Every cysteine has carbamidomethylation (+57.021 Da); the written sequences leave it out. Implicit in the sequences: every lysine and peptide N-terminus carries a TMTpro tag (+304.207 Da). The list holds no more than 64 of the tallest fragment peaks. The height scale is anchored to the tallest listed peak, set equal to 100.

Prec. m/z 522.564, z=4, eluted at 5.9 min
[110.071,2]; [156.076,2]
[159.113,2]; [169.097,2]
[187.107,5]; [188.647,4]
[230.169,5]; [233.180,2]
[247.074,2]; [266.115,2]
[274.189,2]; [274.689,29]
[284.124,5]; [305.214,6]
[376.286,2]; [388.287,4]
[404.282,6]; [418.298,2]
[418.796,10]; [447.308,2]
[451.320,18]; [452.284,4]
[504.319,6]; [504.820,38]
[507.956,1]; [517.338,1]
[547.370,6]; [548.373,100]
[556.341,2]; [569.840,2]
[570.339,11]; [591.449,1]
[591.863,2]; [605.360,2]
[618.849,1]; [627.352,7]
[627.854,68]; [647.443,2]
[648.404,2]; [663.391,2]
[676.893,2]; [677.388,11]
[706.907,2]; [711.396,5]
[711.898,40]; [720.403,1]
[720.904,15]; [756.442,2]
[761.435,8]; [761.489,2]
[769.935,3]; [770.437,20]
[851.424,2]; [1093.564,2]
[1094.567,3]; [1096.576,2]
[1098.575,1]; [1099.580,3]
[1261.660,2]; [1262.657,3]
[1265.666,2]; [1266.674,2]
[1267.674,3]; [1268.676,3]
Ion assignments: 159.113 [int. VS-CO]; 169.097 [int. VS-H2O]; 187.107 [int. VS]; 247.074 [int. DM]; 274.689 [y2++]; 305.214 [cleaved tag]; 376.286 [a1]; 404.282 [b1]; 418.796 [b2++]; 447.308 [b3++]; 451.320 [y1]; 504.820 [b4++]; 548.373 [y2]; 570.339 [b5++]; 605.360 [int. KGD]; 618.849 [b6-H2O++]; 627.854 [b6++]; 647.443 [y3]; 677.388 [b7++]; 711.898 [b8-H2O++]; 720.904 [b8++]; 761.435 [b9-H2O++]; 770.437 [b9++]
Shortlist:
* VKGDMDVSVPK (almost certain, 99%)
Molecular formula: C74[13C]21H162N16[15N]6O26S; Explained intensity: 79%; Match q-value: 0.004; Order not fixed by the main ion series: none

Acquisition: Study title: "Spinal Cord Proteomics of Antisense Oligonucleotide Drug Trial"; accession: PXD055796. The material is from Homo sapiens. Recorded for this sample: run type: fraction series; material: spinal cord tissue; extract: high-pH reversed-phase peptide fraction; fraction: 06. Digestion protease: trypsin. The fragmentation method was HCD, and the measurements were made on Orbitrap Astral.